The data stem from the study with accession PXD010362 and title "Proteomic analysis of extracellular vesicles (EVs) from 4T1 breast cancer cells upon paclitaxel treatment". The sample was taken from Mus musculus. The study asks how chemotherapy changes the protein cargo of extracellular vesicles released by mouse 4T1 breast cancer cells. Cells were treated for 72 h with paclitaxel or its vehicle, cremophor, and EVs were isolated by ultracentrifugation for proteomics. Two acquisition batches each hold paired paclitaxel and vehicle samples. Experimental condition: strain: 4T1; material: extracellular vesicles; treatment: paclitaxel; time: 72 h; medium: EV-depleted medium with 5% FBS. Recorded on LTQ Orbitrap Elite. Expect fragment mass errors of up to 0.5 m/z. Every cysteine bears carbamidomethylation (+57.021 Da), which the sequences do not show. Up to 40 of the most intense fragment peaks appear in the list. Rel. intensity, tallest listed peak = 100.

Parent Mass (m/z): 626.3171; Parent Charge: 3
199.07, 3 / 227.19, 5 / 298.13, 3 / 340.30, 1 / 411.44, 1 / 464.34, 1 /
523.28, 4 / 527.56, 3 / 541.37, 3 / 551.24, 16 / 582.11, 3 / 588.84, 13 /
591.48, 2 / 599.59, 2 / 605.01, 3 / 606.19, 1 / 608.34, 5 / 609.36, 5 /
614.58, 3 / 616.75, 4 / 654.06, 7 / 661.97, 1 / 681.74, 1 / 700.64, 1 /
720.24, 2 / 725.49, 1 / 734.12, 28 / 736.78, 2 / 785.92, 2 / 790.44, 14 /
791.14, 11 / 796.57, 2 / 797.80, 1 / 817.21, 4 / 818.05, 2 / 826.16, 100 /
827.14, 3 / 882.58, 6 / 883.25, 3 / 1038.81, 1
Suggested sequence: no confident match